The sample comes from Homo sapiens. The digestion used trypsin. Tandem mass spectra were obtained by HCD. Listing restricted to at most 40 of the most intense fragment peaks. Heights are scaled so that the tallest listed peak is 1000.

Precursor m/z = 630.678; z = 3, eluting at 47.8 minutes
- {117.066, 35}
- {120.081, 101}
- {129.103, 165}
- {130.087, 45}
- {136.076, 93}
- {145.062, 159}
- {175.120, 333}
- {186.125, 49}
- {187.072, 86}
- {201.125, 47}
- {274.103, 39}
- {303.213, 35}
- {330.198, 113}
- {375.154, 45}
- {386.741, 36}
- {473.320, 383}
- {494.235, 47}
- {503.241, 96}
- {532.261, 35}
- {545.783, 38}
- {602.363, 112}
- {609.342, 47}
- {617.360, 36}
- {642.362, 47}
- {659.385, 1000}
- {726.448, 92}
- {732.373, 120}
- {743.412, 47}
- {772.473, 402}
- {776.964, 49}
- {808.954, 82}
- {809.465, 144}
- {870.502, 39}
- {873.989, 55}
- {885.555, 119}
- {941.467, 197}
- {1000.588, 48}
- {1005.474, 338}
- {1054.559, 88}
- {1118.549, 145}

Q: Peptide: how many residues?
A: The peptide is 17 residues long.

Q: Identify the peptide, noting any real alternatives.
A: SGETVRLM(+15.99)DLLGEGLKR
Confidence: secure

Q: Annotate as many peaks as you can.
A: 659.385: y6, 772.473: y7, 473.320: y4, 1005.474: b9, 175.120: y1, 941.467: b9-CH4SO, 145.062: b2, 1118.549: b10, 885.555: y8, 330.198: y6++, 602.363: y5, 503.241: b9++, 1054.559: b10-CH4SO, 187.072: internal GE, 808.954: y14++, 776.964: y14-CH4SO++, 1000.588: y9, 494.235: b9-H2O++, 609.342: precursor-CH4SO+++, 201.125: internal TV, 743.412: b7, 642.362: y6-NH3, 375.154: b4, 274.103: b3, 386.741: y7++, 117.066: a2, 303.213: y2, 532.261: internal RLM(+15.99)D

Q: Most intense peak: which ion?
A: The signal at m/z 659.385 is annotated y6: the last 6 residues (GEGLKR), charge 1+.

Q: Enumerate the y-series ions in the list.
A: y1, y2, y4, y5, y6, y7, y8, y9 and y14.

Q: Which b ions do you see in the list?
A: b2, b3, b4, b7, b9 and b10.